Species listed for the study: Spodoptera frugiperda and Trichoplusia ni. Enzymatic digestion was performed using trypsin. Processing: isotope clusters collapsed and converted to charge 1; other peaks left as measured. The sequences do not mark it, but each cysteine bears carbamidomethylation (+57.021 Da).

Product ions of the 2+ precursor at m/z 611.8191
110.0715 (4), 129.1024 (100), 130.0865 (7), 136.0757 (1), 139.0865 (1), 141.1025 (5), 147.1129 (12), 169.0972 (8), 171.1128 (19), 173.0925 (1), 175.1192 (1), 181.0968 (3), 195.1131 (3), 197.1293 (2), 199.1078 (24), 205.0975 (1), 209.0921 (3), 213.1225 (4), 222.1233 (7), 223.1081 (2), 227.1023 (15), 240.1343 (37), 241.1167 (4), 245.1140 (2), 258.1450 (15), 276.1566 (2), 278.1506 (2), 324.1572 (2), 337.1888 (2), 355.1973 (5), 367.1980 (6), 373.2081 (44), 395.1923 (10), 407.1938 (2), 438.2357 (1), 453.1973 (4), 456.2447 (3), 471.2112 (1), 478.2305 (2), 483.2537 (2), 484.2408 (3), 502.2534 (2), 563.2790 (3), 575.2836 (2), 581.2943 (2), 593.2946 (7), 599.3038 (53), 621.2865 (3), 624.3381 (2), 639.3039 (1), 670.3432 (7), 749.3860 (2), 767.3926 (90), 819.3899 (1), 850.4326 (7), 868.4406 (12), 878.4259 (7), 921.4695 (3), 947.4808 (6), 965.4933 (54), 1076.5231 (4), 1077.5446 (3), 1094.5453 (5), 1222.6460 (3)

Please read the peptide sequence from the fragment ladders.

The precursor has m/z 611.8191 and charge 2+, which gives a neutral mass of 1221.624 Da.

y series | from C-terminus | start H2O + H+ (19.018):
y1 147.1129: +128.0951 = K
y2 276.1566: +129.0437 = E
y3 373.2081: +97.0515 = P
y4 502.2534: +129.0453 = E
y5 599.3038: +97.0504 = P
y6 670.3432: +71.0394 = A
y7 767.3926: +97.0494 = P
y8 868.4406: +101.0480 = T
y9 965.4933: +97.0527 = P
y10 1094.5453: +129.0520 = E
Subtract the last y ion from the whole peptide (MH+): 128.09 = K

Here is the b series, read from the N-terminus and starting from a proton (1.007):
b2 258.1450: +257.1377 = a gap (could be E + K, or R + T, in either order)
b3 355.1973: +97.0523 = P
b4 456.2447: +101.0474 = T
b6 624.3381: +168.0934 = a gap (could be A + P, in either order)
b8 850.4326: +226.0945 = a gap (could be E + P, in either order)
b9 947.4808: +97.0482 = P
b10 1076.5231: +129.0423 = E
The last b ion falls 128.10 short of MH+ minus water, which corresponds to K

Sequence matched: KEPTPAPEPEK (theoretical mass 1221.624 Da).

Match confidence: 0.99
Explained peaks: 147.1129 = y1, 276.1566 = y2, 373.2081 = y3, 502.2534 = y4, 599.3038 = y5, 670.3432 = y6, 767.3926 = y7, 868.4406 = y8, 965.4933 = y9, 483.2537 = y9(2+), 1094.5453 = y10, 258.1450 = b2, 355.1973 = b3, 456.2447 = b4, 624.3381 = b6, 850.4326 = b8, 947.4808 = b9, 1076.5231 = b10, 129.1024 = y1-H2O, 130.0865 = y1-NH3, 484.2408 = y4-H2O, 581.2943 = y5-H2O, 749.3860 = y7-H2O, 240.1343 = b2-H2O, 241.1167 = b2-NH3, 337.1888 = b3-H2O, 438.2357 = b4-H2O, 141.1025 = internal PA-CO, 169.0972 = internal PA, 171.1128 = internal PT-CO, 181.0968 = internal PT-H2O, 199.1078 = internal PT, 209.0921 = internal EP-H2O, 227.1023 = internal EP, 324.1572 = internal PEP, 367.1980 = internal PTPA, 395.1923 = internal PAPE, 453.1973 = internal PEPE, 593.2946 = internal PTPAPE, 621.2865 = internal PAPEPE